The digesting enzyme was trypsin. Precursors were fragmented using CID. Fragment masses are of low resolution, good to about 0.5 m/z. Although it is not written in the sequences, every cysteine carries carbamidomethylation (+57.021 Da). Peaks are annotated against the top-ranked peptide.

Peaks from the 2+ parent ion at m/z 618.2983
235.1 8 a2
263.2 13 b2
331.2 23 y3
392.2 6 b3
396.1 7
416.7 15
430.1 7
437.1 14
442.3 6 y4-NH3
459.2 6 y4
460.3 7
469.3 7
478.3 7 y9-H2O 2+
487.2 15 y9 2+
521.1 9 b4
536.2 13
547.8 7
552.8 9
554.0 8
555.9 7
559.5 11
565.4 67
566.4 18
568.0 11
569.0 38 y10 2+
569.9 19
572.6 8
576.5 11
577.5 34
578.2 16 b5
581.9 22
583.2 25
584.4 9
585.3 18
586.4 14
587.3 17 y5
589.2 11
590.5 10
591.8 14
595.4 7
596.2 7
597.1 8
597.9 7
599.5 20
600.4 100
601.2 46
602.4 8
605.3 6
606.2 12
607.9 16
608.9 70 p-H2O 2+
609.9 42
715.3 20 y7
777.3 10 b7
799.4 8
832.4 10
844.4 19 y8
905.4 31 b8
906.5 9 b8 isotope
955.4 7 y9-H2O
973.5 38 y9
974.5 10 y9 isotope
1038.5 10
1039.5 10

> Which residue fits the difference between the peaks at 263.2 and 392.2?
gap=129.0; residue=glutamate (E); residue mass=129.0

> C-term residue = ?
Residue: lysine (K).

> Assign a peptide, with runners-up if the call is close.
#1 VYEEGAQQPSK | confident, 99%

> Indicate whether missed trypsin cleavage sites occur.
No missed sites.

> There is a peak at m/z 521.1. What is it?
m/z 521.1, ion b4, the first 4 residues (VYEE), charge 1+.

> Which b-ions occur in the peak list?
b2, b3, b4, b5, b7 and b8.